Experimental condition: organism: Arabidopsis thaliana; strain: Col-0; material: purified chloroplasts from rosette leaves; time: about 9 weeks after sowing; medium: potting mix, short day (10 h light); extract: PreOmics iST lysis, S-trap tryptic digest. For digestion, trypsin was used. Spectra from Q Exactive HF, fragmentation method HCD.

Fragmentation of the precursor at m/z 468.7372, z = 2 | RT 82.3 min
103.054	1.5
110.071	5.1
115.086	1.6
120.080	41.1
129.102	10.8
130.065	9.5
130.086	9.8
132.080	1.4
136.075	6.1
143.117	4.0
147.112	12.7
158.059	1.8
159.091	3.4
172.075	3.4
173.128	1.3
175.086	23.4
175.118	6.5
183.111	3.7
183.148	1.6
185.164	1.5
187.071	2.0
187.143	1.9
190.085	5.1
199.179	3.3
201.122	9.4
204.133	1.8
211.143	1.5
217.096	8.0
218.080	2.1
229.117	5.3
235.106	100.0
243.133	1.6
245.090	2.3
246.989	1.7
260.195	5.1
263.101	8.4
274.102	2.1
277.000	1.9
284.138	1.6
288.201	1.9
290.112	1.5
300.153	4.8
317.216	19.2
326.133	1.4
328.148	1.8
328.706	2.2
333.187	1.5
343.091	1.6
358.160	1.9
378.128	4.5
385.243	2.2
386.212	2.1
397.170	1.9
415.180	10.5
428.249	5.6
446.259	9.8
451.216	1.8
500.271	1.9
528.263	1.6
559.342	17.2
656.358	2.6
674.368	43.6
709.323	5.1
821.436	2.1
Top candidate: DFDLEGLK
Confidence: 99%
Bond coverage: 7 of 7 | Order taken from the database: none
Interpreted peaks:
mz,ion
147.112,y1
260.195,y2
317.216,y3
446.259,y4
559.342,y5
674.368,y6
821.436,y7
263.101,b2
378.128,b3
129.102,y1-18
130.086,y1-17
428.249,y4-18
656.358,y6-18
245.090,b2-18
235.106,a2
187.071,int. EG
201.122,int. DL-28
229.117,int. DL
243.133,int. LE
300.153,int. LEG
358.160,int. DLE
415.180,int. DLEG
120.080,Imm-F